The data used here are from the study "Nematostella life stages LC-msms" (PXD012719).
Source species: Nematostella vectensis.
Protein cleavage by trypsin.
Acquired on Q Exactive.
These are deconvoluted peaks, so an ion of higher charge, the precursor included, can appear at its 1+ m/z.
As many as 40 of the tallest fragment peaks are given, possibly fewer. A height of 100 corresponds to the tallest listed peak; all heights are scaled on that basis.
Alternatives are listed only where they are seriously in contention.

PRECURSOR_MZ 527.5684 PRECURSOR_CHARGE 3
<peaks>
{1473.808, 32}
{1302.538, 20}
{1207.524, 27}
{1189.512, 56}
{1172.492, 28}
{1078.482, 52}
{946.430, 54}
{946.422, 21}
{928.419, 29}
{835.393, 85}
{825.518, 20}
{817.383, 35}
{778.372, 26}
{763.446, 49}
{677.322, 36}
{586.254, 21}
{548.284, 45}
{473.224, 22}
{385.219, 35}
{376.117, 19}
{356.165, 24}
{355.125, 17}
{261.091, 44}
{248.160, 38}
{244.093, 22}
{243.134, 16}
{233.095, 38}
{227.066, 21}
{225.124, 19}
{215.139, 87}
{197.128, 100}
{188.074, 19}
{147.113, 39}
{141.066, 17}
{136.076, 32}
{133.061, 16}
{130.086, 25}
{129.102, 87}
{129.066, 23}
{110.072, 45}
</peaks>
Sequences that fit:
* ELMEDQGTEYHTK, 99%
PTMs: none; Formula: C66H101N17O26S; Calculated mass: 1579.6824 Da; Matched intensity: 70%; From protein: Enoyl-CoA hydratase domain-containing protein 3, mitochondrial (NEMVEDRAFT_v1g174800, A7SVJ4); Protein's organism: Nematostella vectensis; Observed mass: 1579.683 Da
Peak identities: immonium H (110.072), y1-H2O (129.102), y1-NH3 (130.086), immonium Y (136.076), y1 (147.113), a2 (215.139), b2-H2O (225.124), int. ME-CO (233.095), b2 (243.134), int. DQ (244.093), y2 (248.160), int. ME (261.091), b3-H2O (356.165), int. MED (376.117), y3 (385.219), y8-H2O²⁺ (473.224), y4 (548.284), y5 (677.322), y6 (778.372), y7-H2O (817.383), y7 (835.393), y8-NH3 (946.430), y9 (1078.482), y10-H2O (1189.512), y10 (1207.524)